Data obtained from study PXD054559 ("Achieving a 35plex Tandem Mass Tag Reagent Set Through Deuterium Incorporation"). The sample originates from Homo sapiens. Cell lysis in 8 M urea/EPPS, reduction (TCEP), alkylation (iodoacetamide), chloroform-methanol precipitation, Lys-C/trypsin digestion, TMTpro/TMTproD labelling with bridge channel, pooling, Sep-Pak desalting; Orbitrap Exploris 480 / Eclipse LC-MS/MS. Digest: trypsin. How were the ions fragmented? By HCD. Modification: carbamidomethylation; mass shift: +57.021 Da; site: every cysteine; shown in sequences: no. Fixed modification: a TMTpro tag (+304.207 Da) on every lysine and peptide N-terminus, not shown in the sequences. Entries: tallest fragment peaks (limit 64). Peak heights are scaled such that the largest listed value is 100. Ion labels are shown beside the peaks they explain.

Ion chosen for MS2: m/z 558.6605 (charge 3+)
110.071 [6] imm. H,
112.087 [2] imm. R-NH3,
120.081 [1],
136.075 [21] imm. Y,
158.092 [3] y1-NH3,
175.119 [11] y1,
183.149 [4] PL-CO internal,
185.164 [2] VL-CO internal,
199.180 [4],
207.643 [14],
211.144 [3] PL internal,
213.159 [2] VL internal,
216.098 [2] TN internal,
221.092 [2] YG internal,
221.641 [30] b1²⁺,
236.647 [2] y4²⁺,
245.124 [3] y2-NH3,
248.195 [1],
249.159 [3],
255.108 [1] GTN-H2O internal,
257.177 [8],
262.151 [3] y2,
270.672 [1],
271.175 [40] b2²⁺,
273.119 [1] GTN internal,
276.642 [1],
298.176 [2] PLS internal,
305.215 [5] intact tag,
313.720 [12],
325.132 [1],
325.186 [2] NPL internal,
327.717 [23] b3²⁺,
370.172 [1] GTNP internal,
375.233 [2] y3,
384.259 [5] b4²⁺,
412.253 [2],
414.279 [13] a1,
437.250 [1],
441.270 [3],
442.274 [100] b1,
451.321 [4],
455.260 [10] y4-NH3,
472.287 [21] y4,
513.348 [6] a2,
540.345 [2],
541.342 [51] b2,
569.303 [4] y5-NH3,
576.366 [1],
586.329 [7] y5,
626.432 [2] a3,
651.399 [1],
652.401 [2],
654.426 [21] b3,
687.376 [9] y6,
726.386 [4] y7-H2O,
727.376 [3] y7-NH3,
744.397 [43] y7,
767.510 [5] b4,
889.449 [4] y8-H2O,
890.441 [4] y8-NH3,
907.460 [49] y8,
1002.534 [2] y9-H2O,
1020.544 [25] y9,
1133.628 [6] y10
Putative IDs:
1. HVLLYGTNPLSR, near certain, 99%
Modifications: only the fixed ones | Molecular formula: C70[13C]7H125N19[15N]2O20 | Error: +0.7 ppm | Explained intensity: 90% | Cleavages seen: 11 of 11 | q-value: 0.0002 | Neutral mass: 1672.960 Da | Order not fixed by the main ion series: none